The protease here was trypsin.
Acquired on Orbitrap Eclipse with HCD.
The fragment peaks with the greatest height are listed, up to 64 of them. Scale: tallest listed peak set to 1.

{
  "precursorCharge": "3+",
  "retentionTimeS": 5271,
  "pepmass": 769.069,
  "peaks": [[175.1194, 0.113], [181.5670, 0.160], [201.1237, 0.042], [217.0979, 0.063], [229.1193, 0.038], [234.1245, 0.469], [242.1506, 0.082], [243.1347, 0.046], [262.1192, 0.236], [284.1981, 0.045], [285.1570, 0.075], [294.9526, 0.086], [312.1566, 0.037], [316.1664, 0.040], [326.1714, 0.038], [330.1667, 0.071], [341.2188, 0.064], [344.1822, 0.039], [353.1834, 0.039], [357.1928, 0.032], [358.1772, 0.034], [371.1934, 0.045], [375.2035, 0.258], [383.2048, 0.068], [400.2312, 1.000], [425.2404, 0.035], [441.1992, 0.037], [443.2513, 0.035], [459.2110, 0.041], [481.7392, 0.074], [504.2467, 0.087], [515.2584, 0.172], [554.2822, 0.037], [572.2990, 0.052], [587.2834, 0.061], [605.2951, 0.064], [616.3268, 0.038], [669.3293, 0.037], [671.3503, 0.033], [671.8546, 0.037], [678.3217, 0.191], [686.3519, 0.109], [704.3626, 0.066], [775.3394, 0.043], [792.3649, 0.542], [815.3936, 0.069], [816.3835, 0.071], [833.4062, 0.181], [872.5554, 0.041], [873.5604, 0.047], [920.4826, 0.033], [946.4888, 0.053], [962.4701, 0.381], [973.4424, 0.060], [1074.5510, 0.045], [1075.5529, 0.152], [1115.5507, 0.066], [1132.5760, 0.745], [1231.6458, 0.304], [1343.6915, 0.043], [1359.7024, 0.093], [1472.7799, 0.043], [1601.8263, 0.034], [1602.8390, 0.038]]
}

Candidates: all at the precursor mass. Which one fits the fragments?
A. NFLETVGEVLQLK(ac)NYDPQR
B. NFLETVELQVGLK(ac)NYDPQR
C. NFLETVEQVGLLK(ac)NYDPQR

B (NFLETVELQVGLK(ac)NYDPQR). Matched b and y ion counts: 14 for A, 22 for B and 16 for C.

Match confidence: 0.99
Fragment annotation: y1+ 175.12 | internal-TV 201.12 | internal-VE 229.12 | a2+ 234.12 | internal-LQ 242.15 | internal-LE 243.13 | b2+ 262.12 | internal-LK(ac) 284.20 | internal-K(ac)N 285.16 | internal-ETV-H2O 312.16 | internal-LET-H2O 326.17 | internal-ETV 330.17 | internal-LQV 341.22 | internal-LET 344.18 | internal-ELQ-H2O 353.18 | b3-H2O+ 357.19 | b3-NH3+ 358.18 | internal-ELQ 371.19 | b3+ 375.20 | y3-NH3+ 383.20 | y3+ 400.23 | internal-LETV 443.25 | internal-ETVE 459.21 | y7++ 481.74 | b4+ 504.25 | y4+ 515.26 | b5-H2O+ 587.28 | b5+ 605.30 | y10++ 616.33 | y11-H2O++ 671.35 | y11-H2O++ 13C 671.85 | y5+ 678.32 | b6-H2O+ 686.35 | b6+ 704.36 | y6-NH3+ 775.34 | y6+ 792.36 | b7-H2O+ 815.39 | b7-NH3+ 816.38 | b7+ 833.41 | b8+ 946.49 | y7+ 962.47 | b9+ 1074.55 | y8+ 1075.55 | y9-NH3+ 1115.55 | y9+ 1132.58 | y10+ 1231.65 | y11+ 1359.70 | y12+ 1472.78 | y13+ 1601.83 | y13+ 13C 1602.84